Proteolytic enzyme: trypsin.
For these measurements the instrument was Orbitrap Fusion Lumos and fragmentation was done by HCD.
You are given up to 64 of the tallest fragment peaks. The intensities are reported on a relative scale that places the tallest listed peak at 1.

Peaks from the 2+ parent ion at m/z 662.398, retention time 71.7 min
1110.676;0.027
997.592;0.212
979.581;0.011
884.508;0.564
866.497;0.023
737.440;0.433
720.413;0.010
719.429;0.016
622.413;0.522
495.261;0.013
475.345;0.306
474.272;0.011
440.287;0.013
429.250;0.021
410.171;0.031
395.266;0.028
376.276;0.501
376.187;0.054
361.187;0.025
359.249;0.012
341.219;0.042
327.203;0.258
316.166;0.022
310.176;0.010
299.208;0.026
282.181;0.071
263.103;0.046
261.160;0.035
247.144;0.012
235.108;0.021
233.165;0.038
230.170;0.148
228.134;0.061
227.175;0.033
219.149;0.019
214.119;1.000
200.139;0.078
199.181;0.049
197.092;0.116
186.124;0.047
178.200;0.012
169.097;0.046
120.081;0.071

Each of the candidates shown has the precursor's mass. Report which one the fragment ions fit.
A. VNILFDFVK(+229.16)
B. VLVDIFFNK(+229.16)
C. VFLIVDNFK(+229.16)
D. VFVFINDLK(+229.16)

The answer is VNILFDFVK(+229.16), option A. Matched b and y ions stand at 10 for A, 1 for B, 2 for C and 3 for D.

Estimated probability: 99%
Peak assignments: 376.276 is y1 +K(+229.16) | 475.345 is y2 +V | 622.413 is y3 +F | 737.440 is y4 +D | 884.508 is y5 +F | 997.592 is y6 +L | 1110.676 is y7 +I | 214.119 is b2 +VN | 327.203 is b3 +I | 440.287 is b4 +L | 359.249 is y1-NH3 | 719.429 is y4-H2O | 720.413 is y4-NH3 | 866.497 is y5-H2O | 979.581 is y6-H2O | 197.092 is b2-NH3 | 310.176 is b3-NH3 | 186.124 is a2 | 299.208 is a3 | 199.181 is int(IL-CO) | 200.139 is int(NI-CO) | 219.149 is int(FV-CO) | 227.175 is int(IL) | 228.134 is int(NI) | 233.165 is int(LF-CO) | 235.108 is int(FD-CO) | 247.144 is int(FV) | 261.160 is int(LF) | 263.103 is int(FD) | 341.219 is int(NIL) | 376.187 is int(LFD) | 410.171 is int(FDF) | 120.081 is Imm-F | 230.170 is whole tag